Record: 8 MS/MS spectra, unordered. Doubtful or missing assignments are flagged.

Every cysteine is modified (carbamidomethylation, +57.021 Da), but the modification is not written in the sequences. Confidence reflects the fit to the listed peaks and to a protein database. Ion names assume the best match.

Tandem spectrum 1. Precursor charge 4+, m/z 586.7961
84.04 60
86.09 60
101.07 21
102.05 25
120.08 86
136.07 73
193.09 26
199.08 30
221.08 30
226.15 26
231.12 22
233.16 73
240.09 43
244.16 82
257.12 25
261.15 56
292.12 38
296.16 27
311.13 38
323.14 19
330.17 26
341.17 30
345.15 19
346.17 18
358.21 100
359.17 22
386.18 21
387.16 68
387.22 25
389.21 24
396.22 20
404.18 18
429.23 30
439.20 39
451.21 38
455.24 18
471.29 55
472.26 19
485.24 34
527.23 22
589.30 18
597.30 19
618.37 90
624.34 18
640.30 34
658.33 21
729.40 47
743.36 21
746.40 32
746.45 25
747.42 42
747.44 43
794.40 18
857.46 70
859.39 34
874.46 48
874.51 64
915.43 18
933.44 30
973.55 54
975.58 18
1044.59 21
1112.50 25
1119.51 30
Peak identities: 358.21 = y3, 471.29 = y4, 618.37 = y5, 874.46 = y7, 973.55 = y8, 1044.59 = y9, 589.30 = b6, 933.44 = b9, 729.40 = y6-NH3, 857.46 = y7-NH3, 429.23 = y7-NH3^2, 658.33 = b7-H2O, 915.43 = b9-H2O, 1119.51 = b11-H2O, 439.20 = internal-FGYA, 472.26 = internal-FINP
ID: IFSGPSSEQFGYAVQQFINPK [90%]
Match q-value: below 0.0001; Taxon: Homo sapiens; Order not shown by the fragments: I1-S6, S7-Q9, F10-Y12, N19-K21

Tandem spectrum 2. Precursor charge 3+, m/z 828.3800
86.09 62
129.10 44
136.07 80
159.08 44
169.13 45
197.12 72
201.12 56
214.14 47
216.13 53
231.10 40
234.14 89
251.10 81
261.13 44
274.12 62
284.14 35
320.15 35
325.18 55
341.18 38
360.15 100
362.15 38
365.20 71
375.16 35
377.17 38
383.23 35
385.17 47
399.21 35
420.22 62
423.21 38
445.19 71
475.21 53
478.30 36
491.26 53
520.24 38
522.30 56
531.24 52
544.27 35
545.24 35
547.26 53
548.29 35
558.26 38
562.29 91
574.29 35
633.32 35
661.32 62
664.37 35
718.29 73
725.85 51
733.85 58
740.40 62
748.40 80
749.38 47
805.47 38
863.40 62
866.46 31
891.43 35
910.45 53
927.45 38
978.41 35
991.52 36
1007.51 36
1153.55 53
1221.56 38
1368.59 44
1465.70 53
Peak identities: 234.14 = y2, 420.22 = y3, 491.26 = y4, 562.29 = y5, 863.40 = y7, 978.41 = y8, 1368.59 = y11, 475.21 = b4, 574.29 = b5, 661.32 = b6, 216.13 = y2-H2O, 545.24 = y9-NH3^2, 251.10 = a2
ID: DYPVVSIEDPFDQDDWAAWSK [90%]
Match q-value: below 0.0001; Taxon: Homo sapiens; Order not shown by the fragments: D1-V4, I7-P10, F11-Q13, D15-W16, S20-K21

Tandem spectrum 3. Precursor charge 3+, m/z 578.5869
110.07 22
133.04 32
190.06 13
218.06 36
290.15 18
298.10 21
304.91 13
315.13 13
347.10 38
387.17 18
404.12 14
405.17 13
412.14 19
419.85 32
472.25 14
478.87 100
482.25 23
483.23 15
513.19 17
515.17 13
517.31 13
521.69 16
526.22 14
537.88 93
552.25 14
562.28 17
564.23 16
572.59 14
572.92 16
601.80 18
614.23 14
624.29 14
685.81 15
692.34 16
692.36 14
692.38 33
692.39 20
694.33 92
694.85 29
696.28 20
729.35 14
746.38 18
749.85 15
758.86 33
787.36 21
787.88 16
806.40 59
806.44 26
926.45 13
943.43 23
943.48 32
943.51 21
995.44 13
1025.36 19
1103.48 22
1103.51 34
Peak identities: 290.15 = y5^2, 692.38 = y6, 806.40 = y7, 943.48 = y8, 1103.51 = y9, 552.25 = y9^2, 601.80 = y10^2, 694.33 = y12^2, 758.86 = y13^2, 787.36 = y14^2, 218.06 = b2, 347.10 = b3, 404.12 = b4, 521.69 = b9^2, 926.45 = y8-NH3, 685.81 = y12-NH3^2, 749.85 = y13-H2O^2, 515.17 = b5-NH3, 614.23 = b6-NH3, 1025.36 = b9-NH3, 513.19 = b9-NH3^2, 133.04 = a1, 190.06 = a2, 572.59 = p-H2O^3, 572.92 = p-NH3^3, 298.10 = internal-CH, 315.13 = internal-EGQ, 412.14 = internal-CHN, 110.07 = imm H
ID: CGEGQVCHNLPGSYR [99%]
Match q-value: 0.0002; Taxon: Homo sapiens; Order not shown by the fragments: P11-R15

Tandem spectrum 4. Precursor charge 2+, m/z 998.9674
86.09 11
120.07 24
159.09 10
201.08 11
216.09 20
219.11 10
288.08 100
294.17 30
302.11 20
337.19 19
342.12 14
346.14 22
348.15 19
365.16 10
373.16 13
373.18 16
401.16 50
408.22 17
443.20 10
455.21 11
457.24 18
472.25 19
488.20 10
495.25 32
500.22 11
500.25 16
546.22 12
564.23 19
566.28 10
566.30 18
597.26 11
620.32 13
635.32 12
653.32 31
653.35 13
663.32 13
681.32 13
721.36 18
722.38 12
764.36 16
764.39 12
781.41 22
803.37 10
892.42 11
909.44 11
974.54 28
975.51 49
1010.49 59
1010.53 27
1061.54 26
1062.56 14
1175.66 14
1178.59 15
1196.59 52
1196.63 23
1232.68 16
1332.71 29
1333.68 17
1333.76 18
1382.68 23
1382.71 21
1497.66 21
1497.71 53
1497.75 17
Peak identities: 294.17 = y2, 408.22 = y3, 495.25 = y4, 566.30 = y5, 653.32 = y6, 909.44 = y8, 1010.49 = y9, 1196.59 = y10, 1497.66 = y12, 288.08 = b3, 401.16 = b4, 635.32 = y6-H2O, 764.36 = y7-NH3, 892.42 = y8-NH3, 597.26 = b6-H2O, 86.09 = imm L/I
ID: DGDLVDWWTQQSASNFK [99%]
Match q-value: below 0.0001; Taxon: Homo sapiens; Order not shown by the fragments: D1-D3, D6-W7, F16-K17

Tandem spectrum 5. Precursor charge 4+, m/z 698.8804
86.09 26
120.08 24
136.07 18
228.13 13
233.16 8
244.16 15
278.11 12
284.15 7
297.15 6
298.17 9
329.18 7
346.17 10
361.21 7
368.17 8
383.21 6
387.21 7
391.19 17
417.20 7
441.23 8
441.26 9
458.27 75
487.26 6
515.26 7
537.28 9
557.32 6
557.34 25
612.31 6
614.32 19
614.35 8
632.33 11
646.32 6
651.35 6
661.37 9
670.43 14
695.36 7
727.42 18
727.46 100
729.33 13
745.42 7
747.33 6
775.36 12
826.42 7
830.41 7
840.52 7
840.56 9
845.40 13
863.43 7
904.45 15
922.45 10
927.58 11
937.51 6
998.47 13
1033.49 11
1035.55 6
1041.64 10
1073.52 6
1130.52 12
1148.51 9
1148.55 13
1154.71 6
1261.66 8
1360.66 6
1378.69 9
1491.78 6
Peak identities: 361.21 = y3, 458.27 = y4, 557.34 = y5, 670.43 = y6, 727.46 = y7, 840.52 = y8, 927.58 = y9, 1154.71 = y11, 632.33 = b6, 745.42 = b7, 515.26 = b5-H2O, 614.32 = b6-H2O, 727.42 = b7-H2O, 1360.66 = b13-H2O, 329.18 = internal-LNT
ID: FGLNTVLTTDNSDLFINSIGIVPSVR [90%]
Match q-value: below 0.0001; Taxon: Homo sapiens; Order not shown by the fragments: F1-V6, T8-F15, I16-N17, S24-R26

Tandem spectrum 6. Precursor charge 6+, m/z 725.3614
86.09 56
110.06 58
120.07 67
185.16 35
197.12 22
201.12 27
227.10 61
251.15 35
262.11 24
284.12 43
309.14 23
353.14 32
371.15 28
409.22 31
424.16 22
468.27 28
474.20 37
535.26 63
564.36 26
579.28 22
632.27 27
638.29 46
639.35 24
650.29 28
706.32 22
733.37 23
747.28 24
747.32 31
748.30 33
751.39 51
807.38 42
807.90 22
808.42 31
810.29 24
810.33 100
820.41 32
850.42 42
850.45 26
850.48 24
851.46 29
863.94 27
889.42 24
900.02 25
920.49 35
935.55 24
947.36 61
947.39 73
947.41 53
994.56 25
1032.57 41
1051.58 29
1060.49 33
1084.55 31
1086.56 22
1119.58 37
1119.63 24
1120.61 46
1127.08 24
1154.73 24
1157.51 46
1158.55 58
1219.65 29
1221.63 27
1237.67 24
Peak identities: 535.26 = y4, 650.29 = y5, 810.33 = y6, 947.39 = y7, 474.20 = y7^2, 1060.49 = y8, 1157.51 = y9, 807.38 = y14^2, 863.94 = y15^2, 564.36 = b5, 850.45 = b8, 632.27 = y5-H2O, 706.32 = y12-H2O^2, 1032.57 = b10-H2O, 1119.58 = b11-H2O, 1219.65 = b12-NH3, 751.39 = b15-H2O^2, 409.22 = internal-TLHG, 424.16 = internal-HGND
ID: VLTLHGNDISSVPEGSFNDLTSLSHLALGTNPLHCDCSLR [60%]

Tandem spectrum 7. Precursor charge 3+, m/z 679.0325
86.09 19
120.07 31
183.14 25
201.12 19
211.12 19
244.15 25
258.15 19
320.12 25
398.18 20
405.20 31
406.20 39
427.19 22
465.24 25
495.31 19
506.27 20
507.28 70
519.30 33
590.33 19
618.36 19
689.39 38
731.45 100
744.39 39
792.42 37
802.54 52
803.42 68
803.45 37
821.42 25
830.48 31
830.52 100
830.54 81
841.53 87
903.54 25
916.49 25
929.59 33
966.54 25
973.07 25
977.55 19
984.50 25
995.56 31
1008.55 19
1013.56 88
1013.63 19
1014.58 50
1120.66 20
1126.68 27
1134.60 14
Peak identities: 406.20 = y4, 689.39 = y7, 803.42 = y8, 1013.56 = y10, 507.28 = y10^2, 320.12 = b3, 995.56 = y10-H2O
ID: FDGIFESLLPINGLLSGDK [90%]
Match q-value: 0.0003; Taxon: Homo sapiens; Order not shown by the fragments: F1-G3, I4-L9, P10-I11, G13-L15, S16-K19

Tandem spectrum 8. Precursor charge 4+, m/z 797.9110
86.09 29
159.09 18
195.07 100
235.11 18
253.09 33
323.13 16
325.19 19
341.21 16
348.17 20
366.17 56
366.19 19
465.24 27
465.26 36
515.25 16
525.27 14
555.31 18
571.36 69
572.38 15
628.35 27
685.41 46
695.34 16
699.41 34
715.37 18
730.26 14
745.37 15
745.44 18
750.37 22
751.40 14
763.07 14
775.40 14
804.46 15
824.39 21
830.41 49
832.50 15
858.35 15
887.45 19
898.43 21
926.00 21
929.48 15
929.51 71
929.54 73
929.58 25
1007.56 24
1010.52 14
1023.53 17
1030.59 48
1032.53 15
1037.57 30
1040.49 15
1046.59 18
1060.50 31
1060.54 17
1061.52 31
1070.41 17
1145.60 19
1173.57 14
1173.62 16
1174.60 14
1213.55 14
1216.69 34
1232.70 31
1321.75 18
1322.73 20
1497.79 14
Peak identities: 571.36 = y5, 929.51 = y8, 465.26 = y8^2, 515.25 = b5, 628.35 = b6, 715.37 = b7, 830.41 = b8, 1060.50 = b10, 1173.57 = b11, 86.09 = imm L/I
ID: DRSGVISDTELQQALSNGTWTPFNPVTVR [90%]
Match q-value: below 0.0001; Taxon: Homo sapiens; Order not shown by the fragments: D1-V5, T9-E10, Q12-T21, P22-N24, P25-R29

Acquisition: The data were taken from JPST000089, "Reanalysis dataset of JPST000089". The sample derives from Homo sapiens. Peptides were identified with three search engines combined by a search-engine-independent score at 1% false discovery rate. Runs appear to be repeated analyses of one cell line without experimental groups. Fibroblast protein digest analysed without prefractionation on a 2 m monolithic silica C18 capillary column, TripleTOF 5600; searched with ProteinPilot, X!Tandem and Comet against UniProt/Swiss-Prot human, 1% FDR by target-decoy. For digestion, trypsin was used. What were the spectra measured on? TripleTOF 5600.